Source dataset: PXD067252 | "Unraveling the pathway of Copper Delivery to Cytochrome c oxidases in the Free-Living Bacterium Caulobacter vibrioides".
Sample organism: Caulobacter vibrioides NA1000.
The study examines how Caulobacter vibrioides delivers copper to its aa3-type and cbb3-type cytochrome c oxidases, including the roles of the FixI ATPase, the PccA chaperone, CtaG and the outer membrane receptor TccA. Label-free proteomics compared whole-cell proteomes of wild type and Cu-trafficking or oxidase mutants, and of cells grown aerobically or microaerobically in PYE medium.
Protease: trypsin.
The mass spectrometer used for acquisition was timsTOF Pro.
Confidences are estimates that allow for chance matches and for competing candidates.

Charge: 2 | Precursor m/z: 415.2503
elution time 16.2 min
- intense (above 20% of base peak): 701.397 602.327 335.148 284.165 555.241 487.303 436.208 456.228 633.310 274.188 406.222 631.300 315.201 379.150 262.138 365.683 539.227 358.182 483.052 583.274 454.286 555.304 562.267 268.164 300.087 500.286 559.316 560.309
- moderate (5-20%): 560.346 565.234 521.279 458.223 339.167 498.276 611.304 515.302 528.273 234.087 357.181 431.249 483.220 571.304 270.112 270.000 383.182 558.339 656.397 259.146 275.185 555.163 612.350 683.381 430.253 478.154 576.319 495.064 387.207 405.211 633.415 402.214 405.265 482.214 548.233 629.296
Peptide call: KVGFT(-h2o)PAK
Estimated probability: 85%
Alternatives: none in contention
Modified residues: dehydration on T5
Calculated monoisotopic mass: 828.4858 Da
Intensity explained: 23%
Organism: Caulobacter vibrioides
Peaks accounted for: 268.164 -> b3-NH3, 315.201 -> y3, 487.303 -> a5, 498.276 -> b5-NH3, 515.302 -> b5, 528.273 -> y5-NH3, 602.327 -> y6, 612.350 -> b6, 683.381 -> b7, 701.397 -> y7